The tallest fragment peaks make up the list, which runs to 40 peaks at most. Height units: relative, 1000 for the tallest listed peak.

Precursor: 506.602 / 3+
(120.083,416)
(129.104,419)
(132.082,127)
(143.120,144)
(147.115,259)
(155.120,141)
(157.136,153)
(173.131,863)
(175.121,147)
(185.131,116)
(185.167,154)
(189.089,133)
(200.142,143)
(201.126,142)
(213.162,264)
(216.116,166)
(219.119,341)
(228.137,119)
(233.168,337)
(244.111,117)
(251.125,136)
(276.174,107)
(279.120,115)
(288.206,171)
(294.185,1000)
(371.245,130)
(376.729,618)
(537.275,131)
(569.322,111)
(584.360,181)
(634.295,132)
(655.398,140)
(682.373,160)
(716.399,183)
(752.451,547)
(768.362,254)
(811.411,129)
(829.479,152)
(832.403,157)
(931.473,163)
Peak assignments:
- y1+ +K, 147.115
- y5+, 537.275
- y8+ +ASH, 832.403
- y9+ +V, 931.473
- y2-NH3+, 201.126
- b5-H2O+, 569.322
- a2+, 219.119
- F immonium, 120.083
Shortlist:
1. M[Oxidation]VNLIVASHGDFAK, probability 0.90
Modified residues: oxidation on M1
Chemical formula: C67H108N18O20S
Intensity explained: 18%
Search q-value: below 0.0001
Residues whose order the peaks leave open: M1-I5, A7-H9, G10-A13

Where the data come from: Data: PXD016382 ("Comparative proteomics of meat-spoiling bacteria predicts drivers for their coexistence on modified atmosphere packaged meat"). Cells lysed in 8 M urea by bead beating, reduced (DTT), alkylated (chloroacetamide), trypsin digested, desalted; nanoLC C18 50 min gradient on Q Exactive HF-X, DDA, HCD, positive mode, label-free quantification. Sample details: material: bacterial cells; medium: meat simulation medium; time: exponential growth phase. Digest: trypsin. Run on Q Exactive HF-X, fragmented with HCD.